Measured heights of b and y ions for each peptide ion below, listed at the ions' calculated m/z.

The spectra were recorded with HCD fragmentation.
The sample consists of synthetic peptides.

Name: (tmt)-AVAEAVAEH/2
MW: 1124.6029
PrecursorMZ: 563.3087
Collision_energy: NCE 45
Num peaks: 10
156.077 100 y1
285.119 4 y2
301.207 19 b1
356.156 3 y3
400.276 17 b2
471.313 18 b3
600.355 53 b4
671.393 40 b5
770.461 10 b6
841.498 2 b7

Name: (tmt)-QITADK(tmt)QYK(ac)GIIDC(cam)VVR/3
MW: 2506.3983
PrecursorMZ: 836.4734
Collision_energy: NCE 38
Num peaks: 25
175.119 72 y1
274.187 7 y2
358.229 79 b1
373.256 6 y3
471.313 30 b2
533.286 100 y4
558.345 15 b6(2+)
572.361 20 b3
622.374 28 b7(2+)
643.398 7 b4
648.313 13 y5
703.906 15 b8(2+)
758.425 45 b5
761.397 11 y6
788.959 20 b9(2+)
817.469 40 b10(2+)
874.011 15 b11(2+)
875.498 46 y12(2+)
930.553 6 b12(2+)
931.503 27 y8
988.067 18 b13(2+)
1019.054 8 y15(2+)
1075.596 9 y16(2+)
1101.609 12 y9
1264.672 7 y10

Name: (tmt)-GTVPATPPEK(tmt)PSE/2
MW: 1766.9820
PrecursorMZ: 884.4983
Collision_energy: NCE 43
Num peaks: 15
235.092 3 y2
287.192 22 b1
332.145 10 y3
388.239 100 b2
487.308 70 b3
506.779 2 y7(2+)
584.361 15 b4
655.398 17 b5
689.403 14 y4
756.445 11 b6
818.446 2 y5
915.498 13 y6
950.551 3 b8
1012.551 19 y7
1281.689 2 y10

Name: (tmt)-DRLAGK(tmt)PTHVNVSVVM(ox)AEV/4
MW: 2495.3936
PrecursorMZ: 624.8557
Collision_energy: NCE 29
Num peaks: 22
118.086 8 y1
247.129 4 y2
345.197 3 b1
465.201 3 y4
478.958 1 b9(3+)
511.980 5 b10(3+)
549.995 14 b11(3+)
583.018 19 b12(3+)
612.028 66 b13(3+)
645.051 100 b14(3+)
678.074 100 b15(3+)
717.933 3 b9(2+)
727.086 74 b16(3+)
742.441 3 b5
750.765 22 b17(3+)
767.467 3 b10(2+)
793.779 8 b18(3+)
824.488 3 b11(2+)
874.023 1 b12(2+)
917.539 3 b13(2+)
967.073 4 b14(2+)
1016.607 4 b15(2+)

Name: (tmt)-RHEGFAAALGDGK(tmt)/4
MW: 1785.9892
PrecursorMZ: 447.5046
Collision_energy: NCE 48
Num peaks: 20
188.642 2 y1(2+)
217.152 1 y2(2+)
262.169 8 b2(2+)
326.690 19 b3(2+)
355.201 44 b4(2+)
376.276 39 y1
386.271 11 b1
428.735 96 b5(2+)
433.297 72 y2
464.254 100 b6(2+)
499.772 37 b7(2+)
523.330 2 b2
535.291 4 b8(2+)
548.324 12 y3
605.346 22 y4
652.373 2 b3
709.394 6 b4
856.463 8 b5
927.500 5 b6
998.537 2 b7

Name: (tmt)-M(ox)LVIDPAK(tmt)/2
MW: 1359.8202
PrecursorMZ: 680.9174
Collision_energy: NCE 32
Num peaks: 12
376.276 12 y1
377.206 8 b1
447.313 2 y2
490.290 6 b2
544.366 100 y3
589.358 8 b3
659.393 11 y4
702.442 4 b4
772.477 10 y5
817.469 20 b5
871.545 6 y6
984.629 5 y7

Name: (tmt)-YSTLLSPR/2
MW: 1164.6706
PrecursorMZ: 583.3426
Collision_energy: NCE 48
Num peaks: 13
175.119 45 y1
272.172 45 y2
359.204 13 y3
393.234 35 b1
472.288 9 y4
480.266 37 b2
581.313 100 b3
585.372 7 y5
686.420 5 y6
694.397 52 b4
773.452 12 y7
807.481 10 b5
894.513 2 b6

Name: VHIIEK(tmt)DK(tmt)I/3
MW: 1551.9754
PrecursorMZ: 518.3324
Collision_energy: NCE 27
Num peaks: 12
237.135 40 b2
350.219 16 b3
463.303 2 b4
475.305 4 b6(2+)
481.326 7 y4(2+)
489.360 3 y2
532.819 1 b7(2+)
545.847 11 y5(2+)
602.389 51 y6(2+)
604.387 2 y3
658.931 100 y7(2+)
727.461 2 y8(2+)